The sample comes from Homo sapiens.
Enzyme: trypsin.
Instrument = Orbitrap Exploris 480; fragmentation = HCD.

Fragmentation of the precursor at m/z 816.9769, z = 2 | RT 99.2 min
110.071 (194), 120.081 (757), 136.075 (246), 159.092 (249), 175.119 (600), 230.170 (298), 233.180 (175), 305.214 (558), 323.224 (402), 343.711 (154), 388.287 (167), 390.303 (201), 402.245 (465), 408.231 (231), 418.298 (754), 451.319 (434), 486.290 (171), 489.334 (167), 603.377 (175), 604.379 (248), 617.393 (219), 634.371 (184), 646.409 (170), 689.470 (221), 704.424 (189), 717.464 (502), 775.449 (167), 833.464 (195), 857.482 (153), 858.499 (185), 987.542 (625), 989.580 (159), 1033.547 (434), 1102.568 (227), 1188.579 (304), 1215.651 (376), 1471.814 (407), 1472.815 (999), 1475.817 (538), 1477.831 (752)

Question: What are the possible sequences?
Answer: (tmtpro)-LLDELTLEGVAR
Match confidence: 99%

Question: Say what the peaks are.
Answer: y1 (175.119); cleaved tag (305.214); a1 (390.303); y4 (402.245); b1 (418.298); b3 (646.409); b4 (775.449); y8 (858.499); y9 (987.542); b6 (989.580); y10 (1102.568); y11 (1215.651)

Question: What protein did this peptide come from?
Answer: NAD-dependent protein deacetylase sirtuin-2 (SIRT2, Q8IXJ6), residues 58 to 69.